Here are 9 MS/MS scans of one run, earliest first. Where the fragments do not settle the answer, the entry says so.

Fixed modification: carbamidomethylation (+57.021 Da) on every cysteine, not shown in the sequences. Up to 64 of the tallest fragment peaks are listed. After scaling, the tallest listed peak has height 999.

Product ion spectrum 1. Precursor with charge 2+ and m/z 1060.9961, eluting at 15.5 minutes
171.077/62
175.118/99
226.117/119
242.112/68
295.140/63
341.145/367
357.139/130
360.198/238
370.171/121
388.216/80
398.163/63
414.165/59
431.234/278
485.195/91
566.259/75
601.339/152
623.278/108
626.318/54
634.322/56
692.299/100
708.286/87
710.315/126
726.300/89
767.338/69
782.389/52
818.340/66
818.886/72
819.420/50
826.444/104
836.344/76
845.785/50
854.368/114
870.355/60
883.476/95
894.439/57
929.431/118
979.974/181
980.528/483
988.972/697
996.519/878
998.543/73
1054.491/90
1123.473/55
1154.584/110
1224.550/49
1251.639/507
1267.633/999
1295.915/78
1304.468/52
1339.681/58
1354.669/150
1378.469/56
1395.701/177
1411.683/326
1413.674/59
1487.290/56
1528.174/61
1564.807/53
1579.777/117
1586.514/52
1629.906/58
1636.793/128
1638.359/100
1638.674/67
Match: GSPGADGPAGSP[Oxidation]GTP[Oxidation]GPQGIAGQR
Confidence in the match: 75%
Other possibilities: something unlisted, probability 25%
Ions assigned: 171.077 internal P[Oxidation]G; 175.118 y1; 226.117 internal PQ; 242.112 b3; 341.145 internal PGAD; 360.198 y3; 370.171 b5; 398.163 internal PGADG; 431.234 y4; 485.195 b6; 601.339 y6; 634.322 y13++; 692.299 b9-H2O; 710.315 b9; 767.338 b10; 826.444 y8; 836.344 b11-H2O; 854.368 b11; 883.476 y9; 979.974 y22-H2O++; 988.972 y22++; 996.519 y10; 1154.584 y12; 1267.633 y13; 1354.669 y14; 1411.683 y15; 1579.777 y17; 1636.793 y18

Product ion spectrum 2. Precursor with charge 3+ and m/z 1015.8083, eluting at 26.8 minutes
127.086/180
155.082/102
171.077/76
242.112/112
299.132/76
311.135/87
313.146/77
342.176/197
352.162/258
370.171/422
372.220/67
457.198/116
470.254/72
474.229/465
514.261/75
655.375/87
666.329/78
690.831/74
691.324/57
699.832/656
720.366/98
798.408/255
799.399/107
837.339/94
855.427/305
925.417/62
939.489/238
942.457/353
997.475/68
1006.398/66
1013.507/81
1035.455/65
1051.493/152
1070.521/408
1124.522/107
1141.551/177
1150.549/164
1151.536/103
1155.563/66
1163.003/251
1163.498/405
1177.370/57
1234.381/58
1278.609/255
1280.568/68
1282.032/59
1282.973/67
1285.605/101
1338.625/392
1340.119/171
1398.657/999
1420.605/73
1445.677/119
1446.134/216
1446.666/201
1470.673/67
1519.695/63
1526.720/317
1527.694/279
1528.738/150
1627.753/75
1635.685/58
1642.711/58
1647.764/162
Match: GPSGAPGPDGNKGEAGAVGAP[Oxidation]GSAGASGPGGLP[Oxidation]GER
Confidence in the match: 40%
Other possibilities: something unlisted, probability 60%
Ions assigned: 127.086 a2; 155.082 b2; 171.077 internal P[Oxidation]G; 242.112 b3; 299.132 b4; 342.176 y7-H2O++; 352.162 b5-H2O; 370.171 b5; 457.198 y4-NH3; 474.229 y4; 690.831 y16-H2O++; 691.324 y16-NH3++; 699.832 y16++; 798.408 y8; 855.427 y9; 942.457 y10; 997.475 y24-NH3++; 1013.507 y11; 1070.521 y12; 1124.522 b28++; 1141.551 y13; 1155.563 y27++; 1285.605 y15; 1338.625 y31++; 1398.657 y16; 1519.695 b18; 1526.720 y18; 1647.764 b20

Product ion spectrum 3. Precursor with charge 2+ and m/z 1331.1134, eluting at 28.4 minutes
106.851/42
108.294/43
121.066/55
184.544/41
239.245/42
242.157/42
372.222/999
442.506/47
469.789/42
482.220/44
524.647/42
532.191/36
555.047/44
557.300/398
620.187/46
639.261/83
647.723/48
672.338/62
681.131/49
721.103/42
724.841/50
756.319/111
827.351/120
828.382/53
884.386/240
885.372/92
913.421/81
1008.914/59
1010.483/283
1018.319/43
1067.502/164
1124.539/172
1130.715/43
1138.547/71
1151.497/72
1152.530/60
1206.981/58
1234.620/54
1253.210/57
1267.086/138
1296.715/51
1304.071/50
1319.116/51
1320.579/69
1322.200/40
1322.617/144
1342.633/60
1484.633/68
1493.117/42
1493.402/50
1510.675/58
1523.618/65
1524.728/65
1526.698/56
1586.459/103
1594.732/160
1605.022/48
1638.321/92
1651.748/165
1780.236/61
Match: GAP[Oxidation]GDRGEAGPP[Oxidation]GPAGFAGPP[Oxidation]GADGQPGAK
Confidence in the match: 35%
Other possibilities: something unlisted, probability 65%
Ions assigned: 372.222 y4; 557.300 y6; 672.338 y7; 756.319 b8; 827.351 b9; 884.386 b10; 913.421 y10; 1010.483 y11; 1067.502 y12; 1124.539 y25++; 1138.547 y13; 1151.497 b13; 1267.086 y28++; 1322.617 precursor-NH3++; 1342.633 y15; 1594.732 b18; 1651.748 b19

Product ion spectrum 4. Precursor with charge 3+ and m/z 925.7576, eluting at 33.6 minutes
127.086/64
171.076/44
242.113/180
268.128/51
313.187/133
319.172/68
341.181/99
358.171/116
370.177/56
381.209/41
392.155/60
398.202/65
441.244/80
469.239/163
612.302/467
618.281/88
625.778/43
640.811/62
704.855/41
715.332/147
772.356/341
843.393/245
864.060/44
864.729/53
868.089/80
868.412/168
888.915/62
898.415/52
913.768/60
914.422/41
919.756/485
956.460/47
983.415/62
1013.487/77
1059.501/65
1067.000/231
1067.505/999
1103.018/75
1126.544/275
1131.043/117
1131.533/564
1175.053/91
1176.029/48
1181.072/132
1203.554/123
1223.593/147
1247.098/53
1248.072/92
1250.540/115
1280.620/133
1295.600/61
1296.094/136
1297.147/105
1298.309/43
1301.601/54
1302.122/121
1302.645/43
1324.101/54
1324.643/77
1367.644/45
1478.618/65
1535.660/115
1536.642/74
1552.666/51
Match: QGPSGSSGERGPP[Oxidation]GPMGPP[Oxidation]GLAGPP[Oxidation]GESGR
Confidence in the match: 70%
Other possibilities: something unlisted, probability 30%
Ions assigned: 171.076 internal P[Oxidation]G; 242.113 internal GPS; 268.128 internal GPP[Oxidation]; 319.172 y3; 358.171 y7++; 370.177 b4; 381.209 internal PP[Oxidation]GL; 612.302 y13++; 618.281 y6; 625.778 b14-NH3++; 640.811 y14++; 715.332 y7; 772.356 y8; 843.393 y9; 919.756 precursor-H2O+++; 983.415 b11-NH3; 1013.487 y11; 1059.501 y22++; 1126.544 y12; 1131.533 y24++; 1175.053 y25++; 1203.554 y26++; 1223.593 y13; 1250.540 b14-NH3; 1280.620 y14; 1295.600 y28++; 1296.094 y28++ iso1; 1324.101 y29++; 1478.618 b16-NH3; 1535.660 b17-NH3; 1552.666 b17

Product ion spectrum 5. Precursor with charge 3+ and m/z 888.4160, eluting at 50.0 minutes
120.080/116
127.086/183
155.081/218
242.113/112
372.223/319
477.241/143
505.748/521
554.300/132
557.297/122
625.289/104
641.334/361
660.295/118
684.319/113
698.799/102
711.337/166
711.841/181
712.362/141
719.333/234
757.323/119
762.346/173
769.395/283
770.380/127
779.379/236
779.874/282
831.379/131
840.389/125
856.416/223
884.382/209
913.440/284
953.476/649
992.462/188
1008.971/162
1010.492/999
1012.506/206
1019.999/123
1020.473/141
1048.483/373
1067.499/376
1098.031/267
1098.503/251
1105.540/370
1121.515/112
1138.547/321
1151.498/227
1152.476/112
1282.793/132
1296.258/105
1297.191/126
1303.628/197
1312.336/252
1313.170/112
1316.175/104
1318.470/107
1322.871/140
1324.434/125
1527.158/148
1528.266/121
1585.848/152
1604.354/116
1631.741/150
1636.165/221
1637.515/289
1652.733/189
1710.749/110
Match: GFSGLQGPP[Oxidation]GSPGSPGEQGPSGASGPAGPR
Confidence in the match: 15%
Other possibilities: GFSGLQGPPGSP[Oxidation]GSPGEQGPSGASGPAGPR, probability 15%; something unlisted, probability 70%
Ions assigned for the first candidate: 120.080 F immonium; 242.113 internal GSP; 477.241 y11++; 505.748 y12++; 554.300 y6; 625.289 y14-H2O++; 641.334 y7; 711.337 y16++; 711.841 y16++ iso1; 712.362 y8; 769.395 y9; 840.389 b9-NH3; 856.416 y10; 953.476 y11; 1008.971 y23++; 1010.492 y12; 1098.503 b12; 1121.515 y13-NH3; 1138.547 y13; 1303.628 y29++; 1710.749 b19

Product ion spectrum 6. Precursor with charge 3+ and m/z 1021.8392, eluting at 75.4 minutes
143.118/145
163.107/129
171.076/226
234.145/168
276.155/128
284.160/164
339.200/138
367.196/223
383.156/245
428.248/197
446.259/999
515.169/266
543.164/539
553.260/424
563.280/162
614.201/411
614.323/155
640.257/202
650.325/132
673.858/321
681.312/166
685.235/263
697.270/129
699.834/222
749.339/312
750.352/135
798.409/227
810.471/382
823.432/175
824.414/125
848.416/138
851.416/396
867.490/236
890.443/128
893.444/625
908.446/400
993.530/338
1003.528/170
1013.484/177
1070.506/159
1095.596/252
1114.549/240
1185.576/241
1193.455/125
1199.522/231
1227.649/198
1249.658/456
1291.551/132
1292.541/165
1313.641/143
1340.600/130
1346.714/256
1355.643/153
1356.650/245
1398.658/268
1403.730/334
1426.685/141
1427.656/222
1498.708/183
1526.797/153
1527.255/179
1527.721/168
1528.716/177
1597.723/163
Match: GIP[Oxidation]GPVGEQGLP[Oxidation]GSP[Oxidation]GPDGPPGPMGPP[Oxidation]GLP[Oxidation]GLK
Confidence in the match: 40%
Other possibilities: something unlisted, probability 60%
Ions assigned: 143.118 a2; 284.160 b3; 367.196 internal P[Oxidation]GPV; 383.156 internal P[Oxidation]GPD; 553.260 internal P[Oxidation]GPVGE; 673.858 y14++; 810.471 y8; 823.432 a9; 851.416 b9; 867.490 y9; 893.444 y19++; 908.446 b10; 1013.484 y22-NH3++; 1249.658 y13; 1313.641 y28++; 1346.714 y14; 1403.730 y15; 1528.716 b17-NH3

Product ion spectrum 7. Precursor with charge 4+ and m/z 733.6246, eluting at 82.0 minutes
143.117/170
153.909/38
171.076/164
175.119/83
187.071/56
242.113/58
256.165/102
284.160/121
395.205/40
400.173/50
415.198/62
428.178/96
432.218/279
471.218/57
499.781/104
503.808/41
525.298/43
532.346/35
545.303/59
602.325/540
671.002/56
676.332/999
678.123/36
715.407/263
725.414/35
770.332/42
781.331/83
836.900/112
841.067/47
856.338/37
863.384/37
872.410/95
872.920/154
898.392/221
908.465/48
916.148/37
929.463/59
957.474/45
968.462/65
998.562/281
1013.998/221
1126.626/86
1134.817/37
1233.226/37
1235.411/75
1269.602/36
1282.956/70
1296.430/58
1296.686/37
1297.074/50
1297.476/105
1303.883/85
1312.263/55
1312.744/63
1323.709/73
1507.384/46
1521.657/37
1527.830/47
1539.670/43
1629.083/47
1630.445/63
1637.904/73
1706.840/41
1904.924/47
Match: GPSGEP[Oxidation]GTAGAP[Oxidation]GTAGPQGLLGAP[Oxidation]GILGLP[Oxidation]GSR
Confidence in the match: 35%
Other possibilities: something unlisted, probability 65%
Ions assigned: 175.119 y1; 242.113 b3; 284.160 internal P[Oxidation]GI; 415.198 y4-NH3; 428.178 b5; 432.218 y4; 471.218 internal P[Oxidation]GTAGA; 499.781 y10++; 545.303 y5; 602.325 y6; 715.407 y7; 770.332 b9; 898.392 b11; 998.562 y10; 1126.626 y12

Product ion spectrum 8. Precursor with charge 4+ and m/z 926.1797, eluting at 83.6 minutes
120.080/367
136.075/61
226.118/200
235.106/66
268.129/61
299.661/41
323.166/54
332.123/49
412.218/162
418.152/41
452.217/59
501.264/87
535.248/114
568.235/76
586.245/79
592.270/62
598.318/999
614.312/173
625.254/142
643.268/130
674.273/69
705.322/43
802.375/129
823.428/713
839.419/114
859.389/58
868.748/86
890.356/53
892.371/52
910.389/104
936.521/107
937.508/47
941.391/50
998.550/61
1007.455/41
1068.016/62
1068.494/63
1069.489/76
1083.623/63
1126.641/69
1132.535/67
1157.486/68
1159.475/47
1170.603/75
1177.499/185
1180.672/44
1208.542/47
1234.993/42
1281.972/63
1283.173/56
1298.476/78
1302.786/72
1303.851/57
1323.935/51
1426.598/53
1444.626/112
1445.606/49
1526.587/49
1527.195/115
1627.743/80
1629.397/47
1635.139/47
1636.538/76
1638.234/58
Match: TGDSGPAGPP[Oxidation]GPP[Oxidation]GP[Oxidation]PGP[Oxidation]PGPPSGGYDFSFLPQPPQEK
Confidence in the match: 10%
Other possibilities: TGDSGPAGP[Oxidation]PGPP[Oxidation]GPP[Oxidation]GP[Oxidation]PGPPSGGYDFSFLPQPPQEK, probability 10%; TGDSGPAGP[Oxidation]PGPP[Oxidation]GP[Oxidation]PGPP[Oxidation]GPPSGGYDFSFLPQPPQEK, probability 10%; something unlisted, probability 70%
Ions assigned for the first candidate: 120.080 F immonium; 136.075 Y immonium; 226.118 internal PQ; 235.106 internal FS; 268.129 internal GPP[Oxidation]; 299.661 y5++; 412.218 y7++; 418.152 b5; 501.264 y4; 535.248 internal PP[Oxidation]GPP[Oxidation]G; 568.235 b7-H2O; 586.245 b7; 598.318 y5; 625.254 b8-H2O; 643.268 b8; 823.428 y7; 892.371 b11-H2O; 910.389 b11; 936.521 y8; 1007.455 b12; 1170.603 y10; 1177.499 b14; 1426.598 b17-H2O; 1444.626 b17

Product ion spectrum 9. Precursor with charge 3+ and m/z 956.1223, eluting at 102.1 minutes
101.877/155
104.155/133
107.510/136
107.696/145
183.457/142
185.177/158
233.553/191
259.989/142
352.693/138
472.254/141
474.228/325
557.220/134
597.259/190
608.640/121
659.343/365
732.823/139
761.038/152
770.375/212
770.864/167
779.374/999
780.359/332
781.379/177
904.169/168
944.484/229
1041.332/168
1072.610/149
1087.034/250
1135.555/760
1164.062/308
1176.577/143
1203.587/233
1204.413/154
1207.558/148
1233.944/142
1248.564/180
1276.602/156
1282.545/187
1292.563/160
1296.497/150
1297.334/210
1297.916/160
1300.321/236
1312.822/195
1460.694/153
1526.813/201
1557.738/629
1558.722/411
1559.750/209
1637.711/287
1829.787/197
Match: GEQGPAGPP[Oxidation]GFQGLP[Oxidation]GPSGTTGEVGKP[Oxidation]GER
Confidence in the match: 30%
Other possibilities: GEQGPAGPP[Oxidation]GFQGLPGP[Oxidation]SGTTGEVGKP[Oxidation]GER, probability 10%; something unlisted, probability 60%
Ions assigned for the first candidate: 474.228 y4; 597.259 b7; 659.343 y6; 770.375 y16-H2O++; 770.864 y16-NH3++; 779.374 y16++; 944.484 y9; 1087.034 y22++; 1135.555 y23++; 1164.062 y24++; 1203.587 y12; 1276.602 y27++; 1557.738 y16; 1558.722 b17-H2O

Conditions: Proteins were digested with trypsin. Analysis was carried out on LTQ Orbitrap Velos.